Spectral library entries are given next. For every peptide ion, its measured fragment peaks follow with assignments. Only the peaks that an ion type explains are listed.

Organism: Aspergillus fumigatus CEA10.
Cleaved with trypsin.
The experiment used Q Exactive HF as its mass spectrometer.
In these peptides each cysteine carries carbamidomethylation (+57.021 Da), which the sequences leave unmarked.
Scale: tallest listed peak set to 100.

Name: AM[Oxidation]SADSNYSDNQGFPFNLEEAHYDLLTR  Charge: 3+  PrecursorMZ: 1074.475
120.081 82 "F immonium"
136.076 50 "Y immonium"
155.082 26 "b2-CH4SO"
175.119 57 "y1"
217.133 37 "int. FP-CO"
219.080 91 "b2"
235.076 19 "int. M[Oxidation]S"
243.109 44 "int. NQ"
245.128 21 "int. FP"
276.165 38 "y2"
288.101 50 "b3-H2O"
306.111 40 "b3"
389.253 30 "y3"
428.177 22 "b5-CH4SO"
502.334 100 "y4"
617.360 46 "y5"
780.414 69 "y6"
859.434 21 "y14(2+)"
917.479 84 "y7"
988.522 58 "y8"
1117.575 45 "y9"
1246.603 55 "y10"
1359.686 35 "y11"
1473.727 25 "y12"
1717.864 91 "y14"
Confidence in the match: 0.99

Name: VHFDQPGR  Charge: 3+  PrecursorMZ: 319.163
120.081 100 "F immonium"
175.119 46 "y1"
232.139 74 "y2"
237.135 77 "b2"
329.192 75 "y3"
384.202 21 "b3"
Confidence in the match: 0.98

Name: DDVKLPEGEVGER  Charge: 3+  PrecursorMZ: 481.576
158.092 20 "y1-NH3"
175.119 65 "y1"
203.066 20 "a2"
231.062 21 "b2"
361.183 100 "y3"
413.166 14 "int. PEGE"
460.251 72 "y4"
553.297 14 "b5-H2O"
571.305 35 "b5"
646.314 49 "y6"
872.413 29 "y8"
Confidence in the match: 0.99

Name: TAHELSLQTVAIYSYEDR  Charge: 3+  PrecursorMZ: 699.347
136.076 78 "Y immonium"
158.092 17 "y1-NH3"
173.128 27 "int. LS-CO"
175.119 92 "y1"
201.123 21 "int. LS"
267.110 21 "int. HE"
290.145 39 "y2"
439.194 33 "b4"
482.245 17 "b9-H2O(2+)"
552.279 25 "b5"
582.254 17 "y4"
621.300 25 "b6-H2O"
639.310 35 "b6"
669.287 72 "y5"
734.385 31 "b7-H2O"
832.347 100 "y6"
945.433 62 "y7"
963.492 39 "b9-H2O"
1016.463 67 "y8"
Confidence in the match: 0.99

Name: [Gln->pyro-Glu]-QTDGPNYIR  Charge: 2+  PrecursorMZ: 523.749
158.092 12 "y1-NH3"
175.119 100 "y1"
185.092 34 "a2"
195.076 49 "b2-H2O"
212.103 29 "int. PN"
213.086 13 "b2"
288.203 65 "y2"
328.113 16 "b3"
385.137 11 "b4"
451.266 54 "y3"
548.285 29 "y4-NH3"
565.312 48 "y4"
662.363 63 "y5"
719.389 27 "y6"
Confidence in the match: 0.99

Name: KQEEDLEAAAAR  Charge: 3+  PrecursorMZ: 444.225
143.081 17 "int. AA"
158.093 20 "y1-NH3"
175.119 53 "y1"
214.119 13 "int. AAA"
229.130 20 "y2-NH3"
239.150 5 "b2-H2O"
240.135 9 "b2-NH3"
246.156 21 "y2"
257.160 8 "b2"
300.165 11 "y3-NH3"
317.193 52 "y3"
371.204 5 "y4-NH3"
386.203 5 "b3"
388.231 70 "y4"
459.267 100 "y5"
502.178 5 "int. QEED"
515.249 5 "b4"
570.303 15 "y6-H2O"
588.311 32 "y6"
612.261 6 "b5-H2O"
613.251 5 "b5-NH3"
630.274 50 "b5"
743.357 19 "b6"
872.398 10 "b7"
Confidence in the match: 0.99